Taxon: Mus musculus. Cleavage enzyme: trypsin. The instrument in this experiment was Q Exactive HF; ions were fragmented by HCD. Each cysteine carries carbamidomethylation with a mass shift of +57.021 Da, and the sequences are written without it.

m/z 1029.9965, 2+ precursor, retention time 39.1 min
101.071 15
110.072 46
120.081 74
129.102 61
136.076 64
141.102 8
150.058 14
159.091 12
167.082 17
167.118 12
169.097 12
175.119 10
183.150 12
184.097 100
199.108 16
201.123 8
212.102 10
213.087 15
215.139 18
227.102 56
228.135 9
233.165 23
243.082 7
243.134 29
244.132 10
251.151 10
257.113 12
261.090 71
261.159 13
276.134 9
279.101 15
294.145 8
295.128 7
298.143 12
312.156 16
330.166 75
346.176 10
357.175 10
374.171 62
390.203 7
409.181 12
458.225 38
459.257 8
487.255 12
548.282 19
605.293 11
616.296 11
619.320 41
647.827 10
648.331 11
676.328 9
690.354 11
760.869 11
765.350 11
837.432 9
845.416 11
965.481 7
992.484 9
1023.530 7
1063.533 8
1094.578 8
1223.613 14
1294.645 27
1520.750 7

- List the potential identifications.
  TK(succ)QFAPIHAEAPEFIEM
Conf.: 0.90
Close rivals: none found

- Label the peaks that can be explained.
  101.07 immonium Q, 110.07 immonium H, 120.08 immonium F, 141.10 int. AP-CO, 150.06 y1, 169.10 int. AP, 199.11 int. PE-CO, 215.14 int. IE-CO, 227.10 int. PE, 233.17 int. FI-CO, 243.13 int. IE, 251.15 int. IH, 261.09 y2-H2O, 261.16 int. FI, 276.13 int. QF, 279.10 y2, 298.14 int. EAP, 312.16 b2-H2O, 330.17 b2, 357.18 int. K(succ)Q, 374.17 y3-H2O, 390.20 int. EFI, 409.18 int. HAEA, 458.23 b3, 487.26 int. PEFI, 548.28 int. PIHAE, 605.29 b4, 616.30 int. PEFIE, 619.32 int. PIHAEA, 647.83 b11^2+, 648.33 b11^2+ M+1, 676.33 b5, 760.87 b13^2+, 765.35 y6, 1023.53 b8, 1094.58 b9, 1223.61 b10, 1294.65 b11, 1520.75 b13

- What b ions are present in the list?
  b2, b3, b4, b5, b8, b9, b10, b11 and b13.

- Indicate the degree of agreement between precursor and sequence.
  By calculation the m/z is 1029.9957, which means an error of +0.8 ppm.

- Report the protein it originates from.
  ATP synthase F(1) complex catalytic subunit beta, mitochondrial (Atp5f1b, P56480), residues 160 to 176.